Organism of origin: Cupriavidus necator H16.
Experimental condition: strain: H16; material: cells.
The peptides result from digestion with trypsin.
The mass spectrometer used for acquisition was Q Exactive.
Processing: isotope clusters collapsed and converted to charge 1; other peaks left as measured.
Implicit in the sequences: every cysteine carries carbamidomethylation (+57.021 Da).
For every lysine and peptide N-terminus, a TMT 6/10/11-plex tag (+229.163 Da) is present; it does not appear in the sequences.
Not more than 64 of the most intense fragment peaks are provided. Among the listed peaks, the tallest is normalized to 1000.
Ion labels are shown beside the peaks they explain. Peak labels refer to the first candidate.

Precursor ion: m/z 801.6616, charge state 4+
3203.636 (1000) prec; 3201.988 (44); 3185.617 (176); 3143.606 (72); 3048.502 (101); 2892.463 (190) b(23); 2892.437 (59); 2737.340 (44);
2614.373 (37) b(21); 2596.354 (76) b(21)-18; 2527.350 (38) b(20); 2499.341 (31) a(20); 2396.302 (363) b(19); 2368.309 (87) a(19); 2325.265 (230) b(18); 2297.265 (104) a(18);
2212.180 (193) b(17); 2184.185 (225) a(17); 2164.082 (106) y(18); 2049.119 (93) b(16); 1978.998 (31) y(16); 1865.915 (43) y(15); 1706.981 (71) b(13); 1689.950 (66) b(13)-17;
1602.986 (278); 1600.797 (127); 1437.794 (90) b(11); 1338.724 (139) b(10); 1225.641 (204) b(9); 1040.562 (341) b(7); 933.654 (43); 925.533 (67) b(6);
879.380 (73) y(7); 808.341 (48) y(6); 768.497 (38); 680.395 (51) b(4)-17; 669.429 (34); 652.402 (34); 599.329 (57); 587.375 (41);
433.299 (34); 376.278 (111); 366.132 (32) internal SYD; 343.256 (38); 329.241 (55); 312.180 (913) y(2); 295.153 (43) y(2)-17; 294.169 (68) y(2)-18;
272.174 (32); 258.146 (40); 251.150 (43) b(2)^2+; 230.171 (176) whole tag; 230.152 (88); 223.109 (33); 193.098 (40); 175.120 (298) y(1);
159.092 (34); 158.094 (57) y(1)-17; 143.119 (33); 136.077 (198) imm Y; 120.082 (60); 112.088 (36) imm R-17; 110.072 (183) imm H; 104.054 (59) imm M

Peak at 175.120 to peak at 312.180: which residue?
The residue mass of histidine (H) is 137.059, which matches the gap of 137.060.

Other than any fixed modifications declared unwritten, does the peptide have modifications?
Nope.

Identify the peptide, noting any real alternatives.
DRPVVEDGQIVIRPMNYLAMSYDHR (0.99)

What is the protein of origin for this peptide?
Dihydrolipoyllysine-residue succinyltransferase component of 2-oxoglutarate dehydrogenase complex (sucB, P52993), residues 364 to 388.

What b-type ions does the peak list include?
b2, b6, b7, b9, b10, b11, b13, b16, b17, b18, b19, b20, b21 and b23.

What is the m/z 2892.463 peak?
Identity of m/z 2892.463: b(23) - the first 23 residues (DRPVVEDGQIVIRPMNYLAMSYD), charge 1+.

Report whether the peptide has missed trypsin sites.
No missed cleavages.